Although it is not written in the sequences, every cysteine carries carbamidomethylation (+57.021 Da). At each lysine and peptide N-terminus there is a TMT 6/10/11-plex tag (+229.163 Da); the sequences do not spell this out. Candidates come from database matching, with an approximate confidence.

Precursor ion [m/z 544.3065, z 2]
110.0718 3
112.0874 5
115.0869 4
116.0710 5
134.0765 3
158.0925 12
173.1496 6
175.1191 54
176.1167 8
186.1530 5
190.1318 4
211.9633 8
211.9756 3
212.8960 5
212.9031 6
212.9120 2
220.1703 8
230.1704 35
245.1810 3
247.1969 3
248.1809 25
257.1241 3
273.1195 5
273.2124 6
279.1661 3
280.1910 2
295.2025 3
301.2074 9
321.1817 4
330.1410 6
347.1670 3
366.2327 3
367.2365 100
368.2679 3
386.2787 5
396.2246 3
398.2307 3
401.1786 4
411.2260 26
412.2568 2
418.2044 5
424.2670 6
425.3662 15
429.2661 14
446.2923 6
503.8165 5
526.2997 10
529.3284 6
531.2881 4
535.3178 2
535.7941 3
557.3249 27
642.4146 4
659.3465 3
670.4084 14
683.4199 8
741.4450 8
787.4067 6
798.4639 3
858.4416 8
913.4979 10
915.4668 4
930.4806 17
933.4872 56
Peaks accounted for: R-NH3 immonium = 112.0874; y1-NH3 = 158.0925; y1 = 175.1191; cleaved tag = 230.1704; y2-NH3 = 273.1195; a1 = 273.2124; b1 = 301.2074; y3-NH3 = 330.1410; y3 = 347.1670; y4-NH3 = 401.1786; y4 = 418.2044; b2 = 429.2661; a3 = 529.3284; y5 = 531.2881; p-NH3++ = 535.7941; b3 = 557.3249; a4 = 642.4146; y6 = 659.3465; b4 = 670.4084; b5 = 741.4450; y7 = 787.4067; b6 = 798.4639; b7 = 913.4979
Peptide matches:
- AQQIAGDR: near certain
Mods: only the fixed ones
Intensity explained: 38%
Protein's organism: Synechococcus elongatus
Measured neutral mass: 1086.598 Da
Residues the ladder does not order: none

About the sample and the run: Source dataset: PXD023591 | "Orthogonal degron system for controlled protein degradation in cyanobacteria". This sample is of Synechococcus elongatus PCC 7942 = FACHB-805 origin. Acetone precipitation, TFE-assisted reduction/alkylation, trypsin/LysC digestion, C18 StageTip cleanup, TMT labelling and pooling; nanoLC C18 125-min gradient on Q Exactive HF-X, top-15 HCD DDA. Recorded for this sample: strain: PCC 7942; method: TMT labelling, nanoLC-MS/MS Q Exactive HF-X, HCD DDA; mixed conditions: uninduced, 2 h induced, 4 h induced degron system (3 replicates each). The proteins underwent trypsin digestion.